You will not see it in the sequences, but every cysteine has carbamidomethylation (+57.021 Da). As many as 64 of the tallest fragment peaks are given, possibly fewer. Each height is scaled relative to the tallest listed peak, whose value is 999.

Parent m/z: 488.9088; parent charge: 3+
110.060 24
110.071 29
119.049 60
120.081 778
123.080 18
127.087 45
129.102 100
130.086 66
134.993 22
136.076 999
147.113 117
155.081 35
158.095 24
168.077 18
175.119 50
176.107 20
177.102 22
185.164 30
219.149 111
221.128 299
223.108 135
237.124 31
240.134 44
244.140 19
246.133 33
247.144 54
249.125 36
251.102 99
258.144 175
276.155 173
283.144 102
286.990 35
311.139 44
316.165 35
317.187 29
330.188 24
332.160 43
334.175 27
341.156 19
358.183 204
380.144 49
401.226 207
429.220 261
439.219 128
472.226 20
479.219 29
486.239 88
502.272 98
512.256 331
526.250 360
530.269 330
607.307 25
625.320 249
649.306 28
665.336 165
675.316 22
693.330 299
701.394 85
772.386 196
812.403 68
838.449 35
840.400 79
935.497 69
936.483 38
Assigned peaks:
147.113	y1+ +K
276.155	y2+ +E
439.219	y3+ +Y
526.250	y4+ +S
625.320	y5+ +V
772.386	y6+ +F
244.140	b2+ +RS
358.183	b3+ +N
429.220	b4+ +A
530.269	b5+ +T
693.330	b6+ +Y
840.400	b7+ +F
129.102	y1-H2O+
130.086	y1-NH3+
258.144	y2-H2O+
607.307	y5-H2O+
341.156	b3-NH3+
512.256	b5-H2O+
675.316	b6-H2O+
330.188	a3+
401.226	a4+
502.272	a5+
665.336	a6+
812.403	a7+
219.149	int FV-CO
223.108	int SY-CO
247.144	int FV
251.102	int SY
283.144	int YF-CO
311.139	int YF
316.165	int FVS-H2O
334.175	int FVS
380.144	int SYE
120.081	Imm-F
136.076	Imm-Y
Sequence: RSNATYFVSYEK
Reliability: high, 99%
Mods: none
Molecular formula: C66H97N17O21
Calculated monoisotopic mass: 1463.7045 Da
Error: +0.1 ppm
Bond coverage: 10 of 11
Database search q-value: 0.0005

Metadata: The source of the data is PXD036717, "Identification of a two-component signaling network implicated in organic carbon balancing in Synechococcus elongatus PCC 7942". The biological material was derived from Synechococcus elongatus PCC 7942 = FACHB-805. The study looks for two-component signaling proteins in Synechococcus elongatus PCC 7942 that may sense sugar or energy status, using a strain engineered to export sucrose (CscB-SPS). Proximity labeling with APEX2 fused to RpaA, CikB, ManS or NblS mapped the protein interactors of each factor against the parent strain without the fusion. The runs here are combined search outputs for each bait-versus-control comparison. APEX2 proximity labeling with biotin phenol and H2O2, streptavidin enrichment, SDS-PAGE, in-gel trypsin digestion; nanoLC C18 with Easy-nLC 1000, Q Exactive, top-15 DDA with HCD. Sample details: strain: PCC 7942; material: cells; genotype: sucrose export strain (CscB-SPS); extract: streptavidin-enriched biotinylated proteins; comparison: NblS-APEX2 bait versus parent strain without fusion. Proteins were digested with trypsin. Spectra were acquired on Q Exactive. Where isotope peaks gave a fragment's charge, it was converted to its singly charged m/z.